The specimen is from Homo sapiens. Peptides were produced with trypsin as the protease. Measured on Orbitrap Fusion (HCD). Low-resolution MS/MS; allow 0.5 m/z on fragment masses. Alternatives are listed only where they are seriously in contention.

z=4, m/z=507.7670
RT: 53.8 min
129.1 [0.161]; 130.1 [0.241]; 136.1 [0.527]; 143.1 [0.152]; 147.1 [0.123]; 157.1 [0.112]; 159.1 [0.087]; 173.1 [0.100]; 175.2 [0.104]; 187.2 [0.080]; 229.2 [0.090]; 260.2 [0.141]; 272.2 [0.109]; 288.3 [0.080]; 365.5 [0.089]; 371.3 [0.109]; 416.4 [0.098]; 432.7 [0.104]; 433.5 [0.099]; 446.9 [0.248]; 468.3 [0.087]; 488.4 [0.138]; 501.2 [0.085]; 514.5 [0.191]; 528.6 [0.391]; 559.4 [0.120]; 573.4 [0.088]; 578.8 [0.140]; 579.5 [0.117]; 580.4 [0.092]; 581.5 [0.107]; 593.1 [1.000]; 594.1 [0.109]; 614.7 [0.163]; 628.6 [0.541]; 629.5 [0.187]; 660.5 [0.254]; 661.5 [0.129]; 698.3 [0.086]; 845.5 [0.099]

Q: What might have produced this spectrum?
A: RRTEEGYYEAITAVELK
Chance of being right: 0.99

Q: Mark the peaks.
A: 129.1 is a1 or y1-H2O | 130.1 is y1-NH3 | 136.1 is imm Y | 147.1 is y1 | 157.1 is b2++ | 260.2 is y2 | 272.2 is b4++ | 365.5 is b6++ | 371.3 is y3-H2O | 446.9 is b7++ | 488.4 is y4 | 514.5 is b13+++ | 528.6 is b8++ | 559.4 is y5 | 593.1 is b9++ | 628.6 is b10++ | 660.5 is y6 | 661.5 is y6 iso1

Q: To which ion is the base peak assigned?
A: Ion b9++ is the peak at m/z 593.1: the first 9 residues (RRTEEGYYE), charge 2+.

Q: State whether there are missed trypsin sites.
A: Count: 2. Location: after R1 and R2.

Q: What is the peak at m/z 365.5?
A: m/z 365.5 is identified as b6++, representing the first 6 residues (RRTEEG), charge 2+.